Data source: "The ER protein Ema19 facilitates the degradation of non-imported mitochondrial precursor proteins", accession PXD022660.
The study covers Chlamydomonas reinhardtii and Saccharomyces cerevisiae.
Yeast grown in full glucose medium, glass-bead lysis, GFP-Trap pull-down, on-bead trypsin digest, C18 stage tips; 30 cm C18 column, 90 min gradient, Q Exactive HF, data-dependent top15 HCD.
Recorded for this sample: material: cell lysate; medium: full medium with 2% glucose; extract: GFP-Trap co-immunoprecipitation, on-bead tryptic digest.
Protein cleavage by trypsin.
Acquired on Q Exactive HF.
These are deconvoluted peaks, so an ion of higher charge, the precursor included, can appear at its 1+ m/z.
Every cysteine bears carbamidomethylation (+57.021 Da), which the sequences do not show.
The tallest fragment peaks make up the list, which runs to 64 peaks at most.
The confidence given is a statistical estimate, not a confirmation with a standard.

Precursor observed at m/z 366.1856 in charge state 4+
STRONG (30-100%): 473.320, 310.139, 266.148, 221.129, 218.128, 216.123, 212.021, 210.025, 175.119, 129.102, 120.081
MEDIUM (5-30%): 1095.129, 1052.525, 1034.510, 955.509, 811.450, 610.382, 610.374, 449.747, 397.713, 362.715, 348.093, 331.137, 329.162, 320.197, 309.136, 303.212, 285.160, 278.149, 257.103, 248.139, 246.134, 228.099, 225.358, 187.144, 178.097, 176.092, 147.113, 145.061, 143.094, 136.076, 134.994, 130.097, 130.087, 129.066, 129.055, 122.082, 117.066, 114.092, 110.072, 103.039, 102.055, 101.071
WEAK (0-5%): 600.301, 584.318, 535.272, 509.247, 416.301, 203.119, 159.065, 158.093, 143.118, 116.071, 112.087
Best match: GSTFNGSSNHGIKR
Conf.: high
Close rivals: none close
Modified residues: none; Matched intensity: 29%; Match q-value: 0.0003; Source protein: tRNA (guanine(10)-N(2))-methyltransferase (TRM11, Q12463); Protein positions: 406-419; Taxon: Saccharomyces cerevisiae; Precursor neutral mass: 1460.713 Da; Residues the ladder does not order: G1-S2, T3-F4
What each peak is: 120.081 is F immonium, 175.119 is y1, 473.320 is y4, 811.450 is y7, 110.072 is H immonium, 610.382 is y5, 1052.525 is y10-NH3, 117.066 is a2, 145.061 is b2, 955.509 is y9, 228.099 is b3-H2O, 397.713 is y7-NH3++, 303.212 is y2, 362.715 is y6++, 449.747 is y8++, 158.093 is y1-NH3, 416.301 is y3, 112.087 is R-NH3 immonium, 535.272 is y10++, 600.301 is y11-NH3++